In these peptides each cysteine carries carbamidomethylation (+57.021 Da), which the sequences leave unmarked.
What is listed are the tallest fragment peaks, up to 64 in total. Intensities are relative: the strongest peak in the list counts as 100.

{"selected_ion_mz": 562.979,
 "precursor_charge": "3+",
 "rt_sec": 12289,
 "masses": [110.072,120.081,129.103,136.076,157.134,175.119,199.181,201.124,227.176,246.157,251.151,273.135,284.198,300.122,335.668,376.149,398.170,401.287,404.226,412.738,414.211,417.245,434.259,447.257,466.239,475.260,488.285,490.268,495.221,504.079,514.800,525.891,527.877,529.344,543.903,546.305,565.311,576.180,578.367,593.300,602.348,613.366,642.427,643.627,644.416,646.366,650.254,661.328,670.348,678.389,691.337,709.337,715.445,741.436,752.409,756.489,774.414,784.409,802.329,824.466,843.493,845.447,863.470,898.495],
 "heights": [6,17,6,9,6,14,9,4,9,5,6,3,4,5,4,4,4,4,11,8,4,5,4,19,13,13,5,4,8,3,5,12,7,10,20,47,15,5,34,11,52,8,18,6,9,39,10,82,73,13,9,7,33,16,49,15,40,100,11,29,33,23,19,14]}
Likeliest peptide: HLTLLYTALDAASAAR (confidence 99%)
Chemical formula: C75H123N21O23
Calculated monoisotopic mass: 1685.9101 Da
Explained intensity: 31%
Cleavages seen: 11 of 15
Residues whose order the peaks leave open: H1-L2, T3-L5, S13-A14
Interpreted peaks: immonium H (110.07); immonium Y (136.08); y1 (175.12); y2 (246.16); b2 (251.15); y4 (404.23); b7-H2O++ (412.74); y5 (475.26); y6 (546.31); b5 (578.37); y7 (661.33); b6 (741.44); y8 (774.41); b7-H2O (824.47); y9 (845.45)

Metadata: The study's record names Homo sapiens and Toxoplasma gondii RH. Conditions of this sample: strain: RH AP2XII-1 mAID / AP2XI-2 mAID; material: infected human foreskin fibroblast cells; genotype: AP2XII-1 and AP2XI-2 conditional double knockdown (auxin-inducible degron); treatment: indole-3-acetic acid (AP2 depletion); time: 48 h; medium: DMEM with 10% fetal bovine serum. Protease: trypsin. The mass spectrometer used for acquisition was Q Exactive HF.